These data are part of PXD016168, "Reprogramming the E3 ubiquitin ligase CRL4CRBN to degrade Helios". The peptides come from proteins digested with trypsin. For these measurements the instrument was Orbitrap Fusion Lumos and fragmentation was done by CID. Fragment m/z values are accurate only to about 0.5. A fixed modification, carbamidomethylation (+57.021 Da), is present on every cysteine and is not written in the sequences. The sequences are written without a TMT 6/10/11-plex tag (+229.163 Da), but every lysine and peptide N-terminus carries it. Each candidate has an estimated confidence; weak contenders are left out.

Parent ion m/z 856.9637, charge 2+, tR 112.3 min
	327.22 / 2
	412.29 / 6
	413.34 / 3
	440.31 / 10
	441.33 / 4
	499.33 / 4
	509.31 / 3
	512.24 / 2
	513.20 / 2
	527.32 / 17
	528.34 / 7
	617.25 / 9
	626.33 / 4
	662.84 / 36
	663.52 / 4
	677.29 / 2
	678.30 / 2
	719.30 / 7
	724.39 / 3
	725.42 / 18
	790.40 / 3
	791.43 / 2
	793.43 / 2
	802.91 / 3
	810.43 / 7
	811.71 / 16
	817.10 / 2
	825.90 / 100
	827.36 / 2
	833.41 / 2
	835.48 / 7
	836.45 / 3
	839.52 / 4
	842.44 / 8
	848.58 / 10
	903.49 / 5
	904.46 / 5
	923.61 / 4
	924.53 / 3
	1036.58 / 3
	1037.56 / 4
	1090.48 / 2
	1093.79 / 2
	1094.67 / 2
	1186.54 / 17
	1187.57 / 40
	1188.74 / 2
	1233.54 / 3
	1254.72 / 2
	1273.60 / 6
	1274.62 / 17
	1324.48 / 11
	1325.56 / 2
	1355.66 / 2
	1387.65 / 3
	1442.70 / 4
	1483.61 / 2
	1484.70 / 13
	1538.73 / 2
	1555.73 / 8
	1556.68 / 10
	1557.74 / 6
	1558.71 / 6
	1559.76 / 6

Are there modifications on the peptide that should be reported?
The answer is no.

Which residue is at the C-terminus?
Arginine, i.e. R.

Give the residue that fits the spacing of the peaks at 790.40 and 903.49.
The two peaks differ by 113.09; this matches leucine or isoleucine (L/I), residue mass 113.08.

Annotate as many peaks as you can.
677.29 = y6 | 790.40 = y7 +L | 903.49 = y8 +I | 1186.54 = y11 +PGE | 1273.60 = y12 +S | 327.22 = b1 +P | 440.31 = b2 +L | 527.32 = b3 +S | 810.43 = b6 +PGE | 923.61 = b7 +I | 1036.58 = b8 +L | 1538.73 = b13 | 509.31 = b3-18 | 663.52 = b5-18 | 793.43 = b6-17 | 412.29 = a2 | 499.33 = a3 | 441.33 = b2+i | 528.34 = b3+i

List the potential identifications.
PLSPGEILGCTSPR
P(correct): 0.99

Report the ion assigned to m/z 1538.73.
m/z: 1538.73 | Ion: b13 | Description: the first 13 residues (PLSPGEILGCTSP), charge 1+

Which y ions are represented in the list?
y6, y7, y8, y11 and y12.